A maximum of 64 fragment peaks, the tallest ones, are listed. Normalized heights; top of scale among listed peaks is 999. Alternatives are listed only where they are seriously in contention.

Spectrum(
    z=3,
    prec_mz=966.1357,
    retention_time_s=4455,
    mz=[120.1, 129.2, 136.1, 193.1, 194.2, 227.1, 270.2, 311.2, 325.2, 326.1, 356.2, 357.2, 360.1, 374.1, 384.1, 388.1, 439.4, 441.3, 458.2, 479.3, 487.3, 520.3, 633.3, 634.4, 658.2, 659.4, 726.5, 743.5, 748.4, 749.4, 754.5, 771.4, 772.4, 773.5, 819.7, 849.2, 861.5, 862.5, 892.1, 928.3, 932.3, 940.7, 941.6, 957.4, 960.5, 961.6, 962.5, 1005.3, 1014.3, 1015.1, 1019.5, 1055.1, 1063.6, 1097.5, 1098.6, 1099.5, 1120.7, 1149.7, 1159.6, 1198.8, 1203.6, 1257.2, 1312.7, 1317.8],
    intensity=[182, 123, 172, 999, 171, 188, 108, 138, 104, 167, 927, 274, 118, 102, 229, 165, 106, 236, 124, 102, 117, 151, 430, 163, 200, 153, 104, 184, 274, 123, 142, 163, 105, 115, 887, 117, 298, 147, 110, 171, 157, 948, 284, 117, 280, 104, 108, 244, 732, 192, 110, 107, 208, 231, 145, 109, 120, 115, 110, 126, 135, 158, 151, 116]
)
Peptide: (cam)-YYGC(cam)GLVFPEVLENTHVLDLGSGSGR
Confidence in the match: likely, 65%
Annotated peaks: 520.3 = y6 | 633.3 = y7 | 748.4 = y8 | 861.5 = y9 | 960.5 = y10 | 1097.5 = y11 | 1312.7 = y13 | 892.1 = y17^2+ | 940.7 = y18^2+ | 1014.3 = y19^2+ | 1063.6 = y20^2+ | 819.7 = y23^3+ | 1257.2 = y24^2+ | 384.1 = b2 | 441.3 = b3 | 658.2 = b5 | 771.4 = b6 | 193.1 = a1 | 356.2 = a2 | 120.1 = imm(F) | 136.1 = imm(Y) | 634.4 = y7 13C | 749.4 = y8 13C | 772.4 = b6 13C | 862.5 = y9 13C | 961.6 = y10 13C | 1098.6 = y11 13C

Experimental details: Organism: Exaiptasia diaphana. Sample details: material: host tissue fraction (symbionts removed). The proteins were cleaved with trypsin. Tandem mass spectra were obtained on Orbitrap Fusion Lumos by means of HCD fragmentation. MS2 resolution: low (0.5 m/z tolerance).